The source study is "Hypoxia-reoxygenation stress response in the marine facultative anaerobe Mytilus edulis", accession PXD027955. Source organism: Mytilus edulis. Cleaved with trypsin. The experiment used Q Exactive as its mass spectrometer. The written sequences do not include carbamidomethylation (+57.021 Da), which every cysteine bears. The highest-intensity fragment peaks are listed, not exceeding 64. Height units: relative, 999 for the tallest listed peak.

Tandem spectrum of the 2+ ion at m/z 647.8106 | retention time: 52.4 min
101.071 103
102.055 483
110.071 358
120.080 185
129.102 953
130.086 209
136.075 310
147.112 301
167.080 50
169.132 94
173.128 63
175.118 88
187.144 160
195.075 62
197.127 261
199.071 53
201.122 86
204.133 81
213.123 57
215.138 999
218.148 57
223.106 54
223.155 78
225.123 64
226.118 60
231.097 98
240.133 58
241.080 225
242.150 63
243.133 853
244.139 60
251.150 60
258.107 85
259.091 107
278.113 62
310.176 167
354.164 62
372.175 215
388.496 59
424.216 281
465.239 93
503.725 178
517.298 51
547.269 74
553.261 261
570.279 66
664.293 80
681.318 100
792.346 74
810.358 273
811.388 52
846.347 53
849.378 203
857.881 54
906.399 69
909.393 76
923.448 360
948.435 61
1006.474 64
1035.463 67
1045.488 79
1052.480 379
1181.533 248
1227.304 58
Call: IEELEQENYK
Assignment confidence: near certain
Other possibilities: none close
PTMs: none
Matched intensity: 69%
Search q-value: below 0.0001
Neutral mass: 1293.607 Da
Order not shown by the fragments: none
Assignments: 101.071 = imm(Q); 102.055 = imm(E); 129.102 = y1-H2O; 130.086 = y1-NH3; 136.075 = imm(Y); 147.112 = y1; 215.138 = a2; 225.123 = b2-H2O; 231.097 = internal-EE-CO; 241.080 = internal-EE-H2O; 243.133 = b2; 258.107 = internal-EQ; 259.091 = internal-EE; 278.113 = internal-NY; 310.176 = y2; 354.164 = b3-H2O; 372.175 = b3; 424.216 = y3; 553.261 = y4; 664.293 = y5-NH3; 681.318 = y5; 792.346 = y6-H2O; 810.358 = y6; 923.448 = y7; 1035.463 = y8-NH3; 1052.480 = y8; 1181.533 = y9